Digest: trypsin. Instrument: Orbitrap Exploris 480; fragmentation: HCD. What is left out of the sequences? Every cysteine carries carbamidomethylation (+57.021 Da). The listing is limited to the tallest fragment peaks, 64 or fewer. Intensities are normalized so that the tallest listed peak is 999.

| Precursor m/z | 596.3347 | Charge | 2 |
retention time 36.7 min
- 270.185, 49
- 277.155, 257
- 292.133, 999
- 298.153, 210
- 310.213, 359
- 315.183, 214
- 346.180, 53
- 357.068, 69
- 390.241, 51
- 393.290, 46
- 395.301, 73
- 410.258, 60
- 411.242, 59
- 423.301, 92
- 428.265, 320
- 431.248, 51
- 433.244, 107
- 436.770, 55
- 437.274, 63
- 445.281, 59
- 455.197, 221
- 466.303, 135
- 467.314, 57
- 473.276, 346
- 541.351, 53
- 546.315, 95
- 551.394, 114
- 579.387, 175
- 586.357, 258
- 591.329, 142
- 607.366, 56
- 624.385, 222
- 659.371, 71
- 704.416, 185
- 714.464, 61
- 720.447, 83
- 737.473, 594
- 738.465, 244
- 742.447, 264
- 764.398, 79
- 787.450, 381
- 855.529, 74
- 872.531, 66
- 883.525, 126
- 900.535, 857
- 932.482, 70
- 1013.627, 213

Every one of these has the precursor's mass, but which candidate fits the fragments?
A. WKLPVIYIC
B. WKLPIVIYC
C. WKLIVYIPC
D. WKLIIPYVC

It's A: WKLPVIYIC. Counting the matched b and y ions gives 9 for A, 6 for B, 5 for C and 5 for D.

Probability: 99%
Assigned peaks: 292.13 (y2 +IC); 455.20 (y3 +Y); 764.40 (y6 +PVI); 315.18 (b2 +WK); 428.27 (b3 +L); 624.39 (b5 +PV); 737.47 (b6 +I); 900.54 (b7 +Y); 1013.63 (b8 +I); 298.15 (b2-NH3); 410.26 (b3-H2O); 411.24 (b3-NH3); 607.37 (b5-NH3); 720.45 (b6-NH3); 277.16 (internal-IY); 310.21 (internal-LPV); 390.24 (internal-IYI); 473.28 (internal-PVIY); 586.36 (internal-PVIYI)